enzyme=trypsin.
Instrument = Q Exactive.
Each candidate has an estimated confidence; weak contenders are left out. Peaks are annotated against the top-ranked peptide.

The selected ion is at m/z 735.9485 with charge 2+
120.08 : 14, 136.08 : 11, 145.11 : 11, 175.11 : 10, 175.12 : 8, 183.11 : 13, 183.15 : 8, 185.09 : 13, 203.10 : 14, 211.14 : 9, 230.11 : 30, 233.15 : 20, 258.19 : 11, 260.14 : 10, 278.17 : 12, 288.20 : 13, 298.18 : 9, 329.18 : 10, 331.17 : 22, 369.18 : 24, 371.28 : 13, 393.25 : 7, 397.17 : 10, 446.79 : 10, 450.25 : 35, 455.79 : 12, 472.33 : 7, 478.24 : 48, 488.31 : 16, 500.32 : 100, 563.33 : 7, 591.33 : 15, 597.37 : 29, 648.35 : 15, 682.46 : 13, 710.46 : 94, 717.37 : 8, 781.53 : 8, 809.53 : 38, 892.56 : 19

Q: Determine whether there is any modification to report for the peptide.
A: Yes. Reportable: an iTRAQ 4-plex tag on the N-terminus.

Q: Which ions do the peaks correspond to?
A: 233.15 -> y2, 258.19 -> b1, 371.28 -> b2, 500.32 -> b3, 597.37 -> b4, 710.46 -> b5, 809.53 -> b6, 892.56 -> b7-H2O, 472.33 -> a3, 682.46 -> a5, 781.53 -> a6, 175.11 -> int(TT-CO), 183.15 -> int(PL-CO), 185.09 -> int(TT-H2O), 203.10 -> int(TT), 211.14 -> int(PL), 230.11 -> int(TQ), 329.18 -> int(VTQ), 145.11 -> intact tag

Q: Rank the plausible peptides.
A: (+144.10)-LLEPLVTQVTTL
Assignment confidence: 99%

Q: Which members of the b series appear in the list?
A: b1, b2, b3, b4, b5 and b6.